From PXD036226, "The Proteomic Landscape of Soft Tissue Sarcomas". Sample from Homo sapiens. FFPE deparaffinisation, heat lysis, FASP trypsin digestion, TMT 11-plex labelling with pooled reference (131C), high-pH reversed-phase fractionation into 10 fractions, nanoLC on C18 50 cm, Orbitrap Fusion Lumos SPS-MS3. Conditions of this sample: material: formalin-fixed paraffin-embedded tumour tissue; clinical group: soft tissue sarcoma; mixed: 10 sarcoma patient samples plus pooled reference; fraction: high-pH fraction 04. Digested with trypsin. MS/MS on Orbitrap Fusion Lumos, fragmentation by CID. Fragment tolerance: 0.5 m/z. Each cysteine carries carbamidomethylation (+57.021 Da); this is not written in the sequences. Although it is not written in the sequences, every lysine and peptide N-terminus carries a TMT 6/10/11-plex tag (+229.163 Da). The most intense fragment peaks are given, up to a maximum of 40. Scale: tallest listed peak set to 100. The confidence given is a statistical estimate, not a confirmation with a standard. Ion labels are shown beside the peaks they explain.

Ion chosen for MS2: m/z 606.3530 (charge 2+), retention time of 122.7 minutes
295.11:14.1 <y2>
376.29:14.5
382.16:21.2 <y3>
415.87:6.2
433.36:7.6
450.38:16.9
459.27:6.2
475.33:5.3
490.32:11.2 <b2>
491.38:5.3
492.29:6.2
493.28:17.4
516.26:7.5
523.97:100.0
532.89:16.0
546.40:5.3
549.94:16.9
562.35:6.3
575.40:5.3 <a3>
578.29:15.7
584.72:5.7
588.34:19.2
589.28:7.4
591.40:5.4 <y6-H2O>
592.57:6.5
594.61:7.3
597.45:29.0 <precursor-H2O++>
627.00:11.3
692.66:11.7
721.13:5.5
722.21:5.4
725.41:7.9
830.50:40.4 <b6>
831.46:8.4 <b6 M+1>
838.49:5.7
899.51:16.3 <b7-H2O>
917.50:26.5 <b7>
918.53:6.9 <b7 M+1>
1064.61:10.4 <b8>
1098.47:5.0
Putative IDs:
* LFIGGLSFE (confidence 98%)
Precursor error: +9.4 ppm | Bond coverage: 4 of 8 | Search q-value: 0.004 | Peptide ends: one end was not made by the enzyme | Residues the ladder does not order: L1-F2, I3-L6